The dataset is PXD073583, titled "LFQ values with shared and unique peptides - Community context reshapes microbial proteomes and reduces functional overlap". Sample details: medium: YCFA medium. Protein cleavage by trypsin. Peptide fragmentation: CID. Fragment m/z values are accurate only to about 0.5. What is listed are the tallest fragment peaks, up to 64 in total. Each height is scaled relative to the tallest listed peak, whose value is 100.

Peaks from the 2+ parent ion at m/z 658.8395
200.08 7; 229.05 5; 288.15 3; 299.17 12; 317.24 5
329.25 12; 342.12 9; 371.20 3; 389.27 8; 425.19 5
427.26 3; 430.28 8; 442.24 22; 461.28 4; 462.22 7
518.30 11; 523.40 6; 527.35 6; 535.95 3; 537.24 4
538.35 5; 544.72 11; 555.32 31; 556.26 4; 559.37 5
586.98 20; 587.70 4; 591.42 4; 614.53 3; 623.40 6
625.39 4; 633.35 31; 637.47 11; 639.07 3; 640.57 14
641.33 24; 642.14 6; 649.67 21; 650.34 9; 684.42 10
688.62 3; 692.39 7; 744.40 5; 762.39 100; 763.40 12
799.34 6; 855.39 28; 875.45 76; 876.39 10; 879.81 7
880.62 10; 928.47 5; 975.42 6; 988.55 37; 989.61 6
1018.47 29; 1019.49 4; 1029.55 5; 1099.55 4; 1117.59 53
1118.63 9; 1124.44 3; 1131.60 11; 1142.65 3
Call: AQELIEDETIR, confident, 99%
PTMs: none
Molecular formula: C55H93N15O22
Error: +1.9 ppm
Intensity explained: 65%
Bonds covered: 10 of 10
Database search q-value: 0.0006
From protein: Spermidine/putrescine transport system permease protein (SAMN02745229_00526, A0A1M5T9C5)
Taxon: Butyrivibrio fibrisolvens
Neutral mass: 1315.664 Da
Residues the ladder does not order: none
What each peak is:
288.15	y2
389.27	y3
518.30	y4
633.35	y5
317.24	y5^2
762.39	y6
875.45	y7
988.55	y8
1117.59	y9
559.37	y9^2
623.40	y10^2
200.08	b2
329.25	b3
442.24	b4
555.32	b5
684.42	b6
799.34	b7
928.47	b8
1029.55	b9
1142.65	b10
371.20	y3-H2O
744.40	y6-H2O
1099.55	y9-H2O
425.19	b4-NH3
537.24	b5-H2O
538.35	b5-NH3
527.35	a5
649.67	p-H2O^2
556.26	b5+i
763.40	y6+i
876.39	y7+i
989.61	y8+i
1118.63	y9+i